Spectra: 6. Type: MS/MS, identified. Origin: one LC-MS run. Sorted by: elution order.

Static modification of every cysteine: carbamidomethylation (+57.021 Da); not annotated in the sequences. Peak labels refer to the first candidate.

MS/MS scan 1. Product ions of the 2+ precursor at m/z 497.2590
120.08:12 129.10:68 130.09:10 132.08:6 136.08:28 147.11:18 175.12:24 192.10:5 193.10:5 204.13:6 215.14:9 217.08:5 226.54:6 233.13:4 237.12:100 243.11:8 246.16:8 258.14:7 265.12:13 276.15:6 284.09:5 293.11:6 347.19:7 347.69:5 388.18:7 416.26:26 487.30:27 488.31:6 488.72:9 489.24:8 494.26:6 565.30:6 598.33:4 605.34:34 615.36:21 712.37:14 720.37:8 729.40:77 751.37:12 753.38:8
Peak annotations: 175.12 y1+ +R | 246.16 y2+ +A | 416.26 y4+ +GI | 487.30 y5+ +A | 615.36 y6+ +Q | 729.40 y7+ +N | 265.12 b2+ +TY | 598.33 y6-NH3+ | 712.37 y7-NH3+ | 237.12 a2+ | 243.11 int(NQ) | 136.08 immonium Y
Assignment: TYNQAGIAR - 0.99

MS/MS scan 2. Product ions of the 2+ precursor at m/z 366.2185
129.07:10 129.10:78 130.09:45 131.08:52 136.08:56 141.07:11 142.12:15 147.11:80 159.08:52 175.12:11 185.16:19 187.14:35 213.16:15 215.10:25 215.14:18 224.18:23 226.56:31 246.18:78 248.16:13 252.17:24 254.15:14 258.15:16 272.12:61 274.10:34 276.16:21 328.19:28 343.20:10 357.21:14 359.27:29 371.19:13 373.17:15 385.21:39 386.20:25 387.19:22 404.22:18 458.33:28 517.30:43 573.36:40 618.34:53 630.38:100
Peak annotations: 147.11 y1+ +K | 246.18 y2+ +V | 359.27 y3+ +I | 458.33 y4+ +V | 573.36 y5+ +D | 630.38 y6+ +G | 159.08 b2+ +TG | 274.10 b3+ +D | 373.17 b4+ +V | 129.10 y1-H2O+ | 130.09 y1-NH3+ | 141.07 b2-H2O+ | 131.08 a2+ | 357.21 precursor-H2O++ | 185.16 int(VI-CO) | 213.16 int(VI) | 215.10 int(DV) | 272.12 int(GDV) | 328.19 int(DVI) | 385.21 int(GDVI)
Assignment: TGDVIVK - 0.99

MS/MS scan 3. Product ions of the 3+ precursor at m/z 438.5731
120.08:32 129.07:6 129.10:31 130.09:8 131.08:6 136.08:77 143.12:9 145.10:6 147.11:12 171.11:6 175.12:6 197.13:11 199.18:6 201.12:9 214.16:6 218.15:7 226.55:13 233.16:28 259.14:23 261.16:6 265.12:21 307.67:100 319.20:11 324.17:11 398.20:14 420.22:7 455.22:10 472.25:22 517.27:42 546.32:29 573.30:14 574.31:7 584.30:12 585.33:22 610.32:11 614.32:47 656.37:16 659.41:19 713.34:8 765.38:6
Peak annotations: 147.11 y1+ +K | 472.25 y4+ +SHT | 573.30 y5+ +T | 584.30 b11++ | 129.10 y1-H2O+ | 130.09 y1-NH3+ | 455.22 y4-NH3+ | 610.32 b6-H2O+ | 214.16 a2+
Assignment: QIISADITSHTK - 0.90
Further peaks fit a co-eluting peptide: KGATNLAIGAVTAK/3 at m/z 438.93, with 218.15 y2+ | 319.20 y3+ | 546.32 y6+ | 585.33 b6+ | 656.37 b7+ | 659.41 y7+

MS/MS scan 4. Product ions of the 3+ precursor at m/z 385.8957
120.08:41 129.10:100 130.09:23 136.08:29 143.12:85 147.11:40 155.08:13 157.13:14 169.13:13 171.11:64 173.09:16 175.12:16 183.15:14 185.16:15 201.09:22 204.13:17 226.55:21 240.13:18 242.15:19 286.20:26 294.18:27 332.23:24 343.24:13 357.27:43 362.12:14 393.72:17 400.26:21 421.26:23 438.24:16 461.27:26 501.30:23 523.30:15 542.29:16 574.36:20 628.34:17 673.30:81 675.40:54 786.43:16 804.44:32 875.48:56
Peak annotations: 147.11 y1+ +K | 343.24 y3+ +PV | 400.26 y4+ +G | 501.30 y5+ +T | 542.29 b5+ | 129.10 y1-H2O+ | 130.09 y1-NH3+ | 242.15 y5-H2O++
Assignment: NLKDALTGPVK - 0.90
Further peaks fit a co-eluting peptide: LGLAETIEKGK/3 at m/z 386.90, with 171.11 b2+ | 204.13 y2+ | 332.23 y3+ | 461.27 y4+ | 574.36 y5+ | 675.40 y6+ | 804.44 y7+ | 875.48 y8+

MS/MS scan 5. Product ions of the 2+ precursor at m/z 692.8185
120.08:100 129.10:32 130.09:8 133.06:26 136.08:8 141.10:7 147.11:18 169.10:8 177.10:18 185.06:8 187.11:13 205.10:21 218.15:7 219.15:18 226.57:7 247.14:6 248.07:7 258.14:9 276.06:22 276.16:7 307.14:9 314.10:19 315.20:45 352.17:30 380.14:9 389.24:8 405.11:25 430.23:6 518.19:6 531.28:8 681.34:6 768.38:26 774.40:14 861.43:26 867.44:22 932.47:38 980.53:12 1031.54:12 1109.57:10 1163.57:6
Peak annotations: 147.11 y1+ +K | 389.24 y3+ +IE | 681.34 y5+ +YE | 768.38 y6+ +S | 867.44 y7+ +V | 980.53 y8+ +L | 1109.57 y9+ +E | 276.06 b2+ +DC | 405.11 b3+ +E | 518.19 b4+ +L | 129.10 y1-H2O+ | 130.09 y1-NH3+ | 258.14 y2-H2O+ | 248.07 a2+ | 380.14 int(SYE) | 136.08 immonium Y
Assignment: DCELVSYEIEK - 0.99
Further peaks fit a co-eluting peptide: GFFVASGSVTDPAK/2 at m/z 691.85, with 205.10 b2+ | 218.15 y2+ | 315.20 y3+ | 352.17 b3+ | 430.23 y4+ | 531.28 y5+ | 774.40 y8+ | 861.43 y9+ | 932.47 y10+ | 1031.54 y11+

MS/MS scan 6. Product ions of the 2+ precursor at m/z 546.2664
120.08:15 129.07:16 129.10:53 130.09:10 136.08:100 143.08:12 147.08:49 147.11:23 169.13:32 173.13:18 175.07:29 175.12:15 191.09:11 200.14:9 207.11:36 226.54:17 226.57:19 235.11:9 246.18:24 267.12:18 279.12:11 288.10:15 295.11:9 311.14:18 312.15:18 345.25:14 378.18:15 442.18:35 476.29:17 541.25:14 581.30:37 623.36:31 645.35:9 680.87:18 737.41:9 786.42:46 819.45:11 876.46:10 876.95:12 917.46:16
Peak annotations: 147.11 y1+ +K | 246.18 y2+ +V | 345.25 y3+ +V | 476.29 y4+ +M | 623.36 y5+ +F | 786.42 y6+ +Y | 917.46 y7+ +M | 175.07 b2+ +SS | 129.10 y1-H2O+ | 130.09 y1-NH3+ | 288.10 b3-H2O+ | 147.08 a2+ | 267.12 int(MY-CO) | 295.11 int(MY) | 311.14 int(YF) | 378.18 int(FMV) | 442.18 int(MYF) | 541.25 int(YFMV) | 120.08 immonium F | 136.08 immonium Y
Assignment: SSMYFMVVK - 0.99

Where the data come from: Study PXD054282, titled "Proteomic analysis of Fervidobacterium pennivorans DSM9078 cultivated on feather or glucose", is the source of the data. The sample comes from Fervidobacterium pennivorans DSM 9078. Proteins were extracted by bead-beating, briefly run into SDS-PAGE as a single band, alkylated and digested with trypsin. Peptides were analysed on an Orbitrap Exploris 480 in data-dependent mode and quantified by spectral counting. Recorded for this sample: strain: DSM 9078; genome: CP003260. The proteins were cleaved with trypsin. The experiment used Orbitrap Exploris 480 as its mass spectrometer.